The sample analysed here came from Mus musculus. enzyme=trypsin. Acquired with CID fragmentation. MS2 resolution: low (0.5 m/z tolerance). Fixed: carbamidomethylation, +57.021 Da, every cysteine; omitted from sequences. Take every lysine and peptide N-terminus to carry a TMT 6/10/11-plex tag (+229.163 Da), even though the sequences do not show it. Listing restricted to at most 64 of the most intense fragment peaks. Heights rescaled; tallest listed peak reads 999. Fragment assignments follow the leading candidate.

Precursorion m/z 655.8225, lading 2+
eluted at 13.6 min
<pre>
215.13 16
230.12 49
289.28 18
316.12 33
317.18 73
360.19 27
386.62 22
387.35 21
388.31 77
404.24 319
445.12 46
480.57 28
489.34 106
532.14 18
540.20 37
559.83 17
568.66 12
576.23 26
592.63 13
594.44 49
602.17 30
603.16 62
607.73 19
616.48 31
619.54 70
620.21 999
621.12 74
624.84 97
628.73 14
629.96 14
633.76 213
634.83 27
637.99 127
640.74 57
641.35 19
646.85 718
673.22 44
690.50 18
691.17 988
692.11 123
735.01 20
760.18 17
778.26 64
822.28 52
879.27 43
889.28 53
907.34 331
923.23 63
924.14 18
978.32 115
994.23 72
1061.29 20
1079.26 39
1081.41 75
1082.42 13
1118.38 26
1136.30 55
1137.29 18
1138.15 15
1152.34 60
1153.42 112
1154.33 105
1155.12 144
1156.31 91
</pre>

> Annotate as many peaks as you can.
316.12 = y3-17, 317.18 = b1, 360.19 = a2, 388.31 = b2, 404.24 = y4, 489.34 = b3, 576.23 = b4, 602.17 = y6-18, 603.16 = y6-17, 620.21 = y6, 621.12 = y6 iso1, 646.85 = precursor-18^2, 673.22 = b5-18, 691.17 = b5, 692.11 = b5 iso1, 778.26 = b6, 822.28 = y8, 879.27 = a7, 889.28 = b7-18, 907.34 = b7, 923.23 = y9, 924.14 = y9 iso1, 978.32 = b8, 994.23 = y10, 1079.26 = b9, 1118.38 = b10-18, 1136.30 = b10, 1137.29 = b10 iso1

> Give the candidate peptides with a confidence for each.
1. SATSDSEATGR - 0.99

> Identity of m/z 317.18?
You are looking at b1 at m/z 317.18, which corresponds to the first residue (S), charge 1+.

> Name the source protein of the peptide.
Neugrin (Ngrn, Q99KS2), residues 236 to 246.

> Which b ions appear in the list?
b1, b2, b3, b4, b5, b6, b7, b8, b9 and b10.

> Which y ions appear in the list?
y4, y6, y8, y9 and y10.